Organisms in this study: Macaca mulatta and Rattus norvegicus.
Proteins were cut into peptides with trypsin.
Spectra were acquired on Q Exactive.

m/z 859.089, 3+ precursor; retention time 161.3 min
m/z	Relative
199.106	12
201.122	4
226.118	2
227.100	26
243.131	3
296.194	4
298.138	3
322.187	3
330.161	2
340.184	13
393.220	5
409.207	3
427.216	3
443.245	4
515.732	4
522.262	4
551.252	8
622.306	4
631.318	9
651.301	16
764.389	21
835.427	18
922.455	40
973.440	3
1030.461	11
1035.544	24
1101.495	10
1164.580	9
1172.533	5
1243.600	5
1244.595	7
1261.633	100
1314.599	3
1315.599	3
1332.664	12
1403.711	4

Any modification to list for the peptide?
None to report.

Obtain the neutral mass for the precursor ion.
2574.245 Da. Working: subtract the proton mass 1.00728 from the m/z, then multiply by 3.

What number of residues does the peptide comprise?
Residues: 26.

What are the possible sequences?
* LSLESEGAGEGAAAAPELSALEEAFR, almost certain, 99%

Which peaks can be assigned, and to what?
internal-PE-CO 199.11
b2 201.12
internal-PE 227.10
internal-LE 243.13
b3-H2O 296.19
internal-APE 298.14
y2 322.19
internal-SLE 330.16
internal-PEL 340.18
y3 393.22
y7-H2O 2+ 409.21
internal-PELS 427.22
b4 443.25
y4 522.26
y11-H2O 2+ 622.31
y11 2+ 631.32
y5 651.30
y6 764.39
y7 835.43
y8 922.46
b10 973.44
b11 1030.46
y9 1035.54
b12 1101.50
y10 1164.58
b13 1172.53
y11-NH3 1244.60
y11 1261.63
b15 1314.60
b15 iso1 1315.60
y12 1332.66
y13 1403.71

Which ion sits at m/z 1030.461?
The peak at m/z 1030.461 is b11: the first 11 residues (LSLESEGAGEG), charge 1+.

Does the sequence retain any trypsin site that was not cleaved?
No.